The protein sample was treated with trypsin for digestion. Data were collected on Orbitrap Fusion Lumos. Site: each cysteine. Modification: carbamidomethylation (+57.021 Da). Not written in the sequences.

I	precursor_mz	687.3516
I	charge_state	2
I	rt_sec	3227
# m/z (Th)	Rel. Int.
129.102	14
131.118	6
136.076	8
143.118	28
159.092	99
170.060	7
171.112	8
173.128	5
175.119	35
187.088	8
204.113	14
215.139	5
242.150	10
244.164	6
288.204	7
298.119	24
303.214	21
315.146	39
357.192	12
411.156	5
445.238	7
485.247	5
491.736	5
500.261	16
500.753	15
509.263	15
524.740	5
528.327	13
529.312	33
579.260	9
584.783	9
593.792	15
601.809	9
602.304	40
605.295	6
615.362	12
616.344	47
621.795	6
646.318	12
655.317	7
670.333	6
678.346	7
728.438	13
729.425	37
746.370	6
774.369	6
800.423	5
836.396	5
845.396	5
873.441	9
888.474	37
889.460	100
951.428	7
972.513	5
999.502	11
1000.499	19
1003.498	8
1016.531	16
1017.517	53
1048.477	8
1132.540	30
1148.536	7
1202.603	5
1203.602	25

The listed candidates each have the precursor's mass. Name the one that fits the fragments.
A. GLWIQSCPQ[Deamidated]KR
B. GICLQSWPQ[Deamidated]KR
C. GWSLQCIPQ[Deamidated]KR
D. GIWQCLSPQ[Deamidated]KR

Candidate D, GIWQCLSPQ[Deamidated]KR. Matched b and y ions: 10 for A, 7 for B, 4 for C and 15 for D.

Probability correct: 0.95
Matched peaks:
| m/z | ion |
|---|---|
| 143.118 | a2 |
| 159.092 | imm W |
| 171.112 | b2 |
| 175.119 | y1 |
| 303.214 | y2 |
| 315.146 | internal WQ |
| 357.192 | b3 |
| 445.238 | y7^2 |
| 485.247 | b4 |
| 500.261 | y8-18^2 |
| 500.753 | y8-17^2 |
| 509.263 | y8^2 |
| 529.312 | y4 |
| 593.792 | y9-17^2 |
| 602.304 | y9^2 |
| 616.344 | y5 |
| 678.346 | precursor-18^2 |
| 729.425 | y6 |
| 845.396 | b7 |
| 889.460 | y7 |
| 999.502 | y8-18 |
| 1000.499 | y8-17 |
| 1017.517 | y8 |
| 1203.602 | y9 |